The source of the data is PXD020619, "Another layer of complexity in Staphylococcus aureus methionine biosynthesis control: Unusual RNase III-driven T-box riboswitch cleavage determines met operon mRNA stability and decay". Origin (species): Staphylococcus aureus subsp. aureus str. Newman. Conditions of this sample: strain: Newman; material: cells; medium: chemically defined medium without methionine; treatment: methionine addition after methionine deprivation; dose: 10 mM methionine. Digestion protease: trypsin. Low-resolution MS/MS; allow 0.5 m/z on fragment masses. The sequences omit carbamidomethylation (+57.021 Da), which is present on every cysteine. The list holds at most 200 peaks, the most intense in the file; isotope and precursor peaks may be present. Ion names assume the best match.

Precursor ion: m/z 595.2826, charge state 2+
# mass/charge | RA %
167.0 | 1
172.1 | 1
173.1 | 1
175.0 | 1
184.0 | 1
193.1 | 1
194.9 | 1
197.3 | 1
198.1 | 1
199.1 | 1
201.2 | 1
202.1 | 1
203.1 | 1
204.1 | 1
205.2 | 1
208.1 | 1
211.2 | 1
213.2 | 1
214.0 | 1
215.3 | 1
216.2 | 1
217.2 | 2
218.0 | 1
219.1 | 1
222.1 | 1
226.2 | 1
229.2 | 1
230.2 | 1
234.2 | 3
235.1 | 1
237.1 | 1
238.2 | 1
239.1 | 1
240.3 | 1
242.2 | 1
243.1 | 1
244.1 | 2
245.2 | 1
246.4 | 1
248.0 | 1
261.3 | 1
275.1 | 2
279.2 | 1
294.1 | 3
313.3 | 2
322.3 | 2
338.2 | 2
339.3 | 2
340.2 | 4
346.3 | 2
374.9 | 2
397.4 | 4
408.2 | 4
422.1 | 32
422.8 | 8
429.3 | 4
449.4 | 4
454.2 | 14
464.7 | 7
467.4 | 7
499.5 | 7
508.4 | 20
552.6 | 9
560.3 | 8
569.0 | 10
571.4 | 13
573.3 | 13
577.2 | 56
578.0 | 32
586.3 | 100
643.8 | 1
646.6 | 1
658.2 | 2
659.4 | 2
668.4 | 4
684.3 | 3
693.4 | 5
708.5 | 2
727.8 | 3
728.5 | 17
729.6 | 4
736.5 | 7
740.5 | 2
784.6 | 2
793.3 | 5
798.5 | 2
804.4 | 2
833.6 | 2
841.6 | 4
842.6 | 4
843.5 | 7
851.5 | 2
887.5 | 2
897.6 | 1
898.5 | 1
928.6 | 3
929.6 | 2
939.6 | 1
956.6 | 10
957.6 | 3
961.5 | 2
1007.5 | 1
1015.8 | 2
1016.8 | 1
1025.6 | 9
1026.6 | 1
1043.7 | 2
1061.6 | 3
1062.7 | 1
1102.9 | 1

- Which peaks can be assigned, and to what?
  397.4 [y(3) +YSK], 454.2 [y(4) +G], 728.5 [y(6) +HH], 841.6 [y(7) +L], 508.4 [y(9)^2 +SS], 736.5 [b(7)], 956.6 [b(9) +GY], 1043.7 [b(10) +S], 1025.6 [b(10)-H2O], 571.4 [a(6)], 708.5 [a(7)], 586.3 [precursor-H2O^2], 729.6 [y(6)+i], 957.6 [b(9)+i], 1026.6 [b(10)-H2O+i]

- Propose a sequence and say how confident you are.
  SSSSLHHGYSK
Confidence in the match: 0.99
Competing matches: nothing close

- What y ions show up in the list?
  y3, y4, y6, y7 and y9.